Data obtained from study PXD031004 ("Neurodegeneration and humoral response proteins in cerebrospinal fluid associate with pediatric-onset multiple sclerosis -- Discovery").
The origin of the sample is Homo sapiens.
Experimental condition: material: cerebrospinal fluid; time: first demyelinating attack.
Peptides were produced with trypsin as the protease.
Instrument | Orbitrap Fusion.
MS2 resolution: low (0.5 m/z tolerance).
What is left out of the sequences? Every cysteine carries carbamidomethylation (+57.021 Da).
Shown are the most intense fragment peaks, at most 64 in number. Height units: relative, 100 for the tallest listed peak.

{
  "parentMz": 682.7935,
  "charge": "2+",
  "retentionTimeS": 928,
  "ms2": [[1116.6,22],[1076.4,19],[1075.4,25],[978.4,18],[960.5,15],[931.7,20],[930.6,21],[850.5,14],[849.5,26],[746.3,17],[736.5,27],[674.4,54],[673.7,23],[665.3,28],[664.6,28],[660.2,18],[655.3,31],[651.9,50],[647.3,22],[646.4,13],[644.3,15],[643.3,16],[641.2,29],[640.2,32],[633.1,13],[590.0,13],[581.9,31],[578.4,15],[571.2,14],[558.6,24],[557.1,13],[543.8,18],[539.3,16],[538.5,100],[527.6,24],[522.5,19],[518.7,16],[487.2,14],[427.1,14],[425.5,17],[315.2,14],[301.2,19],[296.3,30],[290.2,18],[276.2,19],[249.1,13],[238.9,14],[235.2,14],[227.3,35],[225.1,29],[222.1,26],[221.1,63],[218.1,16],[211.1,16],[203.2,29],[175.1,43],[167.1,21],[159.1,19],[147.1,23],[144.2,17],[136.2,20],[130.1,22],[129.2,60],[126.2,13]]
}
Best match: SDSPEICHYEK, probability 99%
Theoretical neutral mass: 1363.5714 Da | Error: +0.7 ppm | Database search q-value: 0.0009 | Taxon: Homo sapiens | Precursor neutral mass: 1363.572 Da | Residues the ladder does not order: S1-D2, C7-Y9
Ions assigned: y1+ = 147.1, y2+ = 276.2, y5+ = 736.5, y6+ = 849.5, y6++ = 425.5, y7+ = 978.4, y8+ = 1075.4, y8++ = 538.5, y9++ = 581.9, b2+ = 203.2, b3+ = 290.2, y1-H2O+ = 129.2, y7-H2O+ = 960.5, a2+ = 175.1, Y immonium = 136.2, y6+ M+1 = 850.5, y8+ M+1 = 1076.4